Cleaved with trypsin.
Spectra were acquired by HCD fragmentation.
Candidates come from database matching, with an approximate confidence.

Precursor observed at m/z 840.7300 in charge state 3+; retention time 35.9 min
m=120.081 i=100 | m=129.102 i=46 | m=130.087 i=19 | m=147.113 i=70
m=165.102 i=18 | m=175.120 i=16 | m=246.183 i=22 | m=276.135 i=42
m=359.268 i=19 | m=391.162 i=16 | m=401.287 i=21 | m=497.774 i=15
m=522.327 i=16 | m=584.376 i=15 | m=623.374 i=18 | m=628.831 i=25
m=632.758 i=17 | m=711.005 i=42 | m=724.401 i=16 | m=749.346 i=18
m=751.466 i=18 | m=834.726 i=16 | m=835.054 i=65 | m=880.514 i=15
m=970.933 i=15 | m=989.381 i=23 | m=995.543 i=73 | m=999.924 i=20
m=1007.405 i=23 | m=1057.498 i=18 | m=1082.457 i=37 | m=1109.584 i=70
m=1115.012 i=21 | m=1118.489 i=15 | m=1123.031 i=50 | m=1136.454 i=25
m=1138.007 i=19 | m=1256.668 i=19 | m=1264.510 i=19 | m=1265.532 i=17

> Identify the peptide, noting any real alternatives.
FQN[+0.9840]DRTEDEQFNDEKTYLVK, high, 99%

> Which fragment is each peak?
F immonium	120.081
y1-H2O	129.102
y1-NH3	130.087
y1	147.113
y2	246.183
b2	276.135
y3	359.268
b3	391.162
y4	522.327
y5	623.374
y10²⁺	628.831
b10²⁺	632.758
y6	751.466
precursor-H2O³⁺	834.726
precursor-NH3³⁺	835.054
y7	880.514
y8	995.543
b16²⁺	999.924
b8	1007.405
y9	1109.584
y18²⁺	1123.031
b9	1136.454
b18²⁺	1138.007
y10	1256.668
b10	1264.510

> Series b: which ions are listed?
b2, b3, b8, b9, b10, b16 and b18.